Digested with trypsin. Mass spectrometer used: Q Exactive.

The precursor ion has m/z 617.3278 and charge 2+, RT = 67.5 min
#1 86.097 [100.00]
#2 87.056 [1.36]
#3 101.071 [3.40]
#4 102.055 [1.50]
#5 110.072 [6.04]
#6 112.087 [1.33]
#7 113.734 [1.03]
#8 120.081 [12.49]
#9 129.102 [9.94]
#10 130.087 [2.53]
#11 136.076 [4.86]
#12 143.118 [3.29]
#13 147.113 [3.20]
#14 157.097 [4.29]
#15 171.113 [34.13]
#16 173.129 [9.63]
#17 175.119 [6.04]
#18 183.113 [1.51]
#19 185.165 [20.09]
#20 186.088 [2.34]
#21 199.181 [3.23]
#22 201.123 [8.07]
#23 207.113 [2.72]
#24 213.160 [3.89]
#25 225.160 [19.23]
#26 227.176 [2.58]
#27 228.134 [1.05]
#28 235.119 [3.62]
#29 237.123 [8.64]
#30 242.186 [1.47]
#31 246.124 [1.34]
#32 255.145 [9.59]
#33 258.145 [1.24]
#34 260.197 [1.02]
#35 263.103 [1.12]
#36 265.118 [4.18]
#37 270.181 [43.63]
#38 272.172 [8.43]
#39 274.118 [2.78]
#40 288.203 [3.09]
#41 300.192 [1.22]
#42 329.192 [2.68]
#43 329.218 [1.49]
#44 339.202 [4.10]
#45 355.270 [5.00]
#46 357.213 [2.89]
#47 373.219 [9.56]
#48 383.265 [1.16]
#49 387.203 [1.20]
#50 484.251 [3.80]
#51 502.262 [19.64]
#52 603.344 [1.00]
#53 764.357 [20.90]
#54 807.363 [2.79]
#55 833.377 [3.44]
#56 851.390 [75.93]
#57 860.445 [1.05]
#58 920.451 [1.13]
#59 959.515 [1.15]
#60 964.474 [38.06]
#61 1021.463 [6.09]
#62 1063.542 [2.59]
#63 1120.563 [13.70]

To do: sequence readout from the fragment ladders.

From precursor m/z 617.3278 and charge 2+, the neutral mass comes to 1232.641 Da.

From the C-terminus, the y series, with water plus one proton (19.018) as its origin:
y1 175.119: +156.101 = R
y2 272.172: +97.053 = P
y3 373.219: +101.047 = T
y4 502.262: +129.043 = E
y6 764.357: +262.095 = possibly D + F, or M + M (order not shown)
y7 851.390: +87.033 = S
y8 964.474: +113.084 = L/I
y9 1063.542: +99.068 = V
y10 1120.563: +57.021 = G
Difference between MH+ and the last y ion: 113.09 = L/I

b series, N-terminal residue first, counted from a proton (1.007):
b2 171.113: +170.106 = possibly A + V, or G + L/I (order not shown)
b3 270.181: +99.068 = V
b4 383.265: +113.084 = L/I

What the steps support is LGVLS<262.095>ETPR; they leave the rest open. I and L are not distinguished.

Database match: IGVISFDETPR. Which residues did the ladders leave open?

FD accounts for the 262.095 gap (calc. 262.095).
The peptide's calculated mass is 1232.640 Da.

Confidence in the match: 0.99
Marked peaks: immonium L/I at 86.097; immonium E at 102.055; immonium R-NH3 at 112.087; immonium F at 120.081; GV-CO internal at 129.102; a2 at 143.118; GV internal at 157.097; b2 at 171.113; IS-CO internal at 173.129; y1 at 175.119; IS-H2O internal at 183.113; VI-CO internal at 185.165; IS internal at 201.123; VI internal at 213.160; a3 at 242.186; y2-NH3 at 255.145; FD internal at 263.103; b3 at 270.181; y2 at 272.172; VIS internal at 300.192; a4 at 355.270; GVIS internal at 357.213; y3 at 373.219; b4 at 383.265; y4-H2O at 484.251; y4 at 502.262; y6 at 764.357; y7-H2O at 833.377; y7 at 851.390; y8 at 964.474; y9 at 1063.542; y10 at 1120.563